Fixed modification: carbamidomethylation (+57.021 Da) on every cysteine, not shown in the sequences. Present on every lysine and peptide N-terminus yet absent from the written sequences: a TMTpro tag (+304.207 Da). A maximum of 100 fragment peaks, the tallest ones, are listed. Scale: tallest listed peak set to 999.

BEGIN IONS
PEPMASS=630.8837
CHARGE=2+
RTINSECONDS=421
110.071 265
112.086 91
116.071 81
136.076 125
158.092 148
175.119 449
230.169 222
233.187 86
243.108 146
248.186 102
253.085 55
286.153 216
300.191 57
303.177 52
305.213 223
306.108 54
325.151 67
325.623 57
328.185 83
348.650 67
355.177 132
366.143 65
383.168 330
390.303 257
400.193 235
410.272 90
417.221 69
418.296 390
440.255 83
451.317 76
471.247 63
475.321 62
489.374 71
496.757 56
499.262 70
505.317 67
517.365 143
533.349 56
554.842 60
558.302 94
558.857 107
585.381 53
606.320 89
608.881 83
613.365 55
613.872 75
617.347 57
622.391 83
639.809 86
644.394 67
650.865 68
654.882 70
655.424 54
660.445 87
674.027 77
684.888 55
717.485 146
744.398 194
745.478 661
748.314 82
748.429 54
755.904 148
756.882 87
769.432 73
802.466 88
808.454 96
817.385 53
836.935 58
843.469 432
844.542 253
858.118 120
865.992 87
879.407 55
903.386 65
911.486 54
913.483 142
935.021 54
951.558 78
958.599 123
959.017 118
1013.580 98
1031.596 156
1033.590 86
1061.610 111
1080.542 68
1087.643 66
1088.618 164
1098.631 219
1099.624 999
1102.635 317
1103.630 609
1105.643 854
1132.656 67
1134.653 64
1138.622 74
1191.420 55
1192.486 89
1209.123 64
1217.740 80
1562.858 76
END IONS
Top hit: LVDLVNQR
Chance of being right: 0.95
Mass error: +0.5 ppm | Matched intensity: 31% | Cleavages seen: 6 of 7 | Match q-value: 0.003 | Neutral mass: 1259.753 Da
Peaks accounted for: 175.119 y1, 303.177 y2, 417.221 y3, 744.398 y6, 843.469 y7, 418.296 b1, 517.365 b2, 745.478 b4, 844.542 b5, 958.599 b6, 158.092 y1-NH3, 286.153 y2-NH3, 400.193 y3-NH3, 499.262 y4-NH3, 390.303 a1, 489.374 a2, 717.485 a4, 328.185 internal VDL, 112.086 Imm-R-NH3, 305.213 whole tag

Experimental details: The analysed material came from Homo sapiens. The enzyme used for digestion was trypsin. These are HCD spectra acquired on Orbitrap Astral.